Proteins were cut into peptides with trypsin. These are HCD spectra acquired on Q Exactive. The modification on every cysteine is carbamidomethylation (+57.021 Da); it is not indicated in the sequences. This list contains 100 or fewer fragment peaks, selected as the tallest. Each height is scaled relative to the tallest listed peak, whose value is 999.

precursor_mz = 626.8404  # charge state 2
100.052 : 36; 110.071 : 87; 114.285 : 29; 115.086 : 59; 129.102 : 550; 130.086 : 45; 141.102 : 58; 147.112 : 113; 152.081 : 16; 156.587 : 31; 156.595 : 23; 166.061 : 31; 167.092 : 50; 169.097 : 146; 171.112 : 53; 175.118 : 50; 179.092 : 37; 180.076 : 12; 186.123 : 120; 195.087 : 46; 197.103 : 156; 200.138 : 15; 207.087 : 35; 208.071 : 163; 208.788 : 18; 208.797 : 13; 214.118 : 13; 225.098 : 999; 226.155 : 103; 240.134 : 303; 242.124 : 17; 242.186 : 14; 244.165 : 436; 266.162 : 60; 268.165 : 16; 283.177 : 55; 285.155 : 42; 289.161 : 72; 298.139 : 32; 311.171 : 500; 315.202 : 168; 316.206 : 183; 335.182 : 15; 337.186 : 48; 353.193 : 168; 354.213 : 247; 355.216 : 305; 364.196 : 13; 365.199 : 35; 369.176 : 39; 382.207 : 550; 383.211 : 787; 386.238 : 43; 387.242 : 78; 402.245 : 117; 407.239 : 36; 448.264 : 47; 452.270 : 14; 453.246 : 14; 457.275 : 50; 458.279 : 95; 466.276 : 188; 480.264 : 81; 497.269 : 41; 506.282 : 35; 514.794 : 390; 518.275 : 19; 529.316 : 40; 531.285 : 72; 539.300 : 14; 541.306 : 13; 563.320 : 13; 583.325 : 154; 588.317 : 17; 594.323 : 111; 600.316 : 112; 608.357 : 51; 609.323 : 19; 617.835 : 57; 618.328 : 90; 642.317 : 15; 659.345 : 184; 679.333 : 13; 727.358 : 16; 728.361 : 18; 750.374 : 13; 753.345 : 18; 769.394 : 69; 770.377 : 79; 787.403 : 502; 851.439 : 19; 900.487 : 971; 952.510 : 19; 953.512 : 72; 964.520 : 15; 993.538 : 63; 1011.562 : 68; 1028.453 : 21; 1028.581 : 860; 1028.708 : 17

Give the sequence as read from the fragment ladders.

The 2+ precursor ion, m/z 626.8404, has neutral mass 1251.666 Da.

y ions, from the C-terminus, starting at water plus a proton (19.018):
y1 175.118: +156.100 = R
y? 289.161: +114.043 = a mass that would fit N, or G + G
y? 402.245: +113.084 = L/I
y? 531.285: +129.040 = E
y? 659.345: +128.060 = Q
y? 787.403: +128.058 = Q
y? 900.487: +113.084 = L/I
y? 1028.581: +128.094 = K
From: last y ion; to: whole peptide (MH+); difference: 224.09 = a gap (could be H + S, in either order)

b series, reading in from the N-terminus, initial value a proton (1.007):
b2 225.098: +224.091 = a gap (could be H + S, in either order)
b3 353.193: +128.095 = K
b4 466.276: +113.083 = L/I
b? 851.439: +385.163 = an open gap
b? 964.520: +113.081 = L/I
How far from the last b ion to MH+ minus water? 270.14 = a gap (could be N + R, in either order)

From these steps alone: [224.091]KLQQEL[114.043]R. L is written for L/I.

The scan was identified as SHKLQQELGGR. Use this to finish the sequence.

224.091 = SH (calculated 224.091)
114.043 = GG (calculated 114.043)
Calculated mass 1251.668 Da; observed 1251.666 Da.

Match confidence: 99%
Peak identities: 225.10: b2 | 900.49: y8 | 1028.58: y9 | 787.40: y7 | 514.79: y9++ | 466.28: b4 | 659.35: y6 | 353.19: b3 | 197.10: a2 | 583.33: y10++ | 402.25: y4 | 618.33: p-NH3++ | 110.07: Imm-H | 770.38: y7-NH3 | 289.16: y3 | 531.29: y5 | 769.39: y7-H2O | 1011.56: y9-NH3 | 266.16: int. HK | 617.84: p-H2O++ | 171.11: int. LG | 175.12: y1 | 448.26: b4-H2O | 506.28: y9-NH3++ | 207.09: b2-H2O | 851.44: b7 | 642.32: y6-NH3 | 335.18: b3-H2O | 964.52: b8 | 242.19: int. KL